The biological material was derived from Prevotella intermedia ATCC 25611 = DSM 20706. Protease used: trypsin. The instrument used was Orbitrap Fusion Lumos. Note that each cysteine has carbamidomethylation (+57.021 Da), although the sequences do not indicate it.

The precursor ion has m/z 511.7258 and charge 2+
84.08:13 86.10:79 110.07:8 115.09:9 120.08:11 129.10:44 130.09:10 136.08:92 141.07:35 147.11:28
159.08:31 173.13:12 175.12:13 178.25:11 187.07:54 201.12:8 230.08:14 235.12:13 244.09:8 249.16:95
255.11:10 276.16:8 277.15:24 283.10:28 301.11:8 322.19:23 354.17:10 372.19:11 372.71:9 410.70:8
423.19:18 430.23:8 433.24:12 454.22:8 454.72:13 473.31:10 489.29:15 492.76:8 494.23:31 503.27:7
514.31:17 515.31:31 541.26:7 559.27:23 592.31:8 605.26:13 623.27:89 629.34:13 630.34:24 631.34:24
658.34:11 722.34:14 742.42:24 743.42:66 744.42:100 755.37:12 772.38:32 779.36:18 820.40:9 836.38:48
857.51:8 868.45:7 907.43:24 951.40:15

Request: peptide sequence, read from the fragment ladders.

The neutral mass calculated from the precursor m/z 511.7258 and charge 2+ is 1021.437 Da.

From the C-terminus, the y series, with water plus one proton (19.018) as its origin:
y1 147.11: +128.09 = K
y2 276.16: +129.05 = E
y3 423.19: +147.03 = M(+15.99)
y4 494.23: +71.04 = A
y5 623.27: +129.04 = E
y6 722.34: +99.07 = V
y7 779.36: +57.02 = G
y8 836.38: +57.02 = G
y9 951.40: +115.02 = tentatively D
Delta mass, final y ion to intact peptide (MH+): 71.04 = A

b fragments, read from the N-terminus, starting with one proton (1.007):
b(n) 187.07: +186.06 = tentatively W, or A + D, or E + G, order unknown
b(n) 244.09: +57.02 = G
b(n) 301.11: +57.02 = G

Together the steps give A<gap 115.02>GGVEAM(ox)EK, with each open stretch written as its mass.

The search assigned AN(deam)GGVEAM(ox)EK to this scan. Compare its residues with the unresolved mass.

115.02 = N(deam) (calculated 115.027)
Its calculated mass is 1021.439 Da, and the precursor gives 1021.437.

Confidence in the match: 0.99
Matched peaks:
imm. K-NH3: 84.08
y1-H2O: 129.10
y1-NH3: 130.09
y1: 147.11
a2: 159.08
b2: 187.07
N(deam)GG internal: 230.08
b3: 244.09
y2: 276.16
b4-H2O: 283.10
b4: 301.11
y3: 423.19
y4-CH4SO: 430.23
y4: 494.23
y5-CH4SO: 559.27
y5-H2O: 605.26
y5: 623.27
y6-CH4SO: 658.34
y6: 722.34
y8-CH4SO: 772.38
y7: 779.36
y8: 836.38
y9: 951.40